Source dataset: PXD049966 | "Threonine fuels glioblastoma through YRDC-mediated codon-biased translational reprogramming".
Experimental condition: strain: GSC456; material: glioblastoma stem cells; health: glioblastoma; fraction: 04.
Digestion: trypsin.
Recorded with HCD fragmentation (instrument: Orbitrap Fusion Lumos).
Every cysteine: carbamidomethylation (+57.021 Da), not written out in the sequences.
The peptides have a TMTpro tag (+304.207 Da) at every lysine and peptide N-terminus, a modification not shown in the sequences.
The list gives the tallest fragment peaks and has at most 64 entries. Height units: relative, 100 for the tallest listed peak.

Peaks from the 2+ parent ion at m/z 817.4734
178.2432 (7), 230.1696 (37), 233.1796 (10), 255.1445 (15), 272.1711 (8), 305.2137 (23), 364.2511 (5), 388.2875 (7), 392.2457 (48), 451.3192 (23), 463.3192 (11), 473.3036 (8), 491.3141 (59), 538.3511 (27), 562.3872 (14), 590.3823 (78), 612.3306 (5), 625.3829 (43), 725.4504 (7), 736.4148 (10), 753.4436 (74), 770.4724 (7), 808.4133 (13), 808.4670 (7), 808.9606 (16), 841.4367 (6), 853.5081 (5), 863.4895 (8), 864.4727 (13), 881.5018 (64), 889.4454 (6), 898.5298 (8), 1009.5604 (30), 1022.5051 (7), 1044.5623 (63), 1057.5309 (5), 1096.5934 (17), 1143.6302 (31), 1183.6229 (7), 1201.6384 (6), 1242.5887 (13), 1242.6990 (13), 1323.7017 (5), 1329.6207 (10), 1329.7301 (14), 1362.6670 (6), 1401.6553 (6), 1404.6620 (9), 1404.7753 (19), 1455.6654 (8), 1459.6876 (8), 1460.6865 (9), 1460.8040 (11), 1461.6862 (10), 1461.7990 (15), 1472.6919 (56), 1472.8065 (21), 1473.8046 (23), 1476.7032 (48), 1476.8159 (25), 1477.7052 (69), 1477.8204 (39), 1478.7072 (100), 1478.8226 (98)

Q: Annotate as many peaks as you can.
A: 451.3192 (y1) | 538.3511 (y2) | 625.3829 (y3) | 1044.5623 (y6) | 1143.6302 (y7) | 1242.6990 (y8) | 392.2457 (b1) | 491.3141 (b2) | 590.3823 (b3) | 753.4436 (b4) | 881.5018 (b5) | 1009.5604 (b6) | 1096.5934 (b7) | 1183.6229 (b8) | 736.4148 (y4-NH3) | 473.3036 (b2-H2O) | 863.4895 (b5-H2O) | 864.4727 (b5-NH3) | 364.2511 (a1) | 463.3192 (a2) | 562.3872 (a3) | 725.4504 (a4) | 853.5081 (a5) | 808.4670 (parent-H2O²⁺) | 808.9606 (parent-NH3²⁺) | 305.2137 (cleaved tag)

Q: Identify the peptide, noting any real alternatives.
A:
* SVVYQQSSK	secure, 99%